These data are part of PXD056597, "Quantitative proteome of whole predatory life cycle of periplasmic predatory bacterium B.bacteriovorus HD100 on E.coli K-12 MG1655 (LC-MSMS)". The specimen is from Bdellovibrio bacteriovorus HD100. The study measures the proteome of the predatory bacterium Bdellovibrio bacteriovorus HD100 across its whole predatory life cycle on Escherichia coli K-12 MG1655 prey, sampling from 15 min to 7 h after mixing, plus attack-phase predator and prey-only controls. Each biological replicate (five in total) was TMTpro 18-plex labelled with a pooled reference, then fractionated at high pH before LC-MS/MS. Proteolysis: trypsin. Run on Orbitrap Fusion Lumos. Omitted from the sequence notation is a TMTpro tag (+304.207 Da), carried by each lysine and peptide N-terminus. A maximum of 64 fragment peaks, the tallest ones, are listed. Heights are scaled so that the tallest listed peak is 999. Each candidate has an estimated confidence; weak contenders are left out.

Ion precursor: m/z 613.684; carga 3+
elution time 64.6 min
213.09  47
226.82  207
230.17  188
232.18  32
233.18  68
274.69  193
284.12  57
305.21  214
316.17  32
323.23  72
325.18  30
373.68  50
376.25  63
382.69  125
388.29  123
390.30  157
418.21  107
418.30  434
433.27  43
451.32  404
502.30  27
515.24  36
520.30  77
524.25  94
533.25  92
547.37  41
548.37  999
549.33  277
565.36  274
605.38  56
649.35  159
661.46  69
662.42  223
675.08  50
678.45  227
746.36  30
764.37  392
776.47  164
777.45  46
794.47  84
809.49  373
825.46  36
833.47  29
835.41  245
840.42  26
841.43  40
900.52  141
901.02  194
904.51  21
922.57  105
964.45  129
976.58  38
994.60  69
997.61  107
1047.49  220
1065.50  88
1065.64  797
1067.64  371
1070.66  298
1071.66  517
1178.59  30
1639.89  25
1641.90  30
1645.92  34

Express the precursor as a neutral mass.
The expression (m/z − 1.00728) × 3 evaluates to 1838.030 Da.

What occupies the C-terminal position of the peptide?
It is lysine (K).

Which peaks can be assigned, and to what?
451.32 y1; 548.37 y2; 274.69 y2^2; 661.46 y3; 376.25 b1; 433.27 b2; 520.30 b3; 649.35 b4; 764.37 b5; 835.41 b6; 964.45 b7; 1065.50 b8; 1178.59 b9; 502.30 b3-H2O; 746.36 b5-H2O; 1047.49 b8-H2O; 305.21 tag ion

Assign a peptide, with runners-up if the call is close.
AGSEDAETLLPK, confident, 99%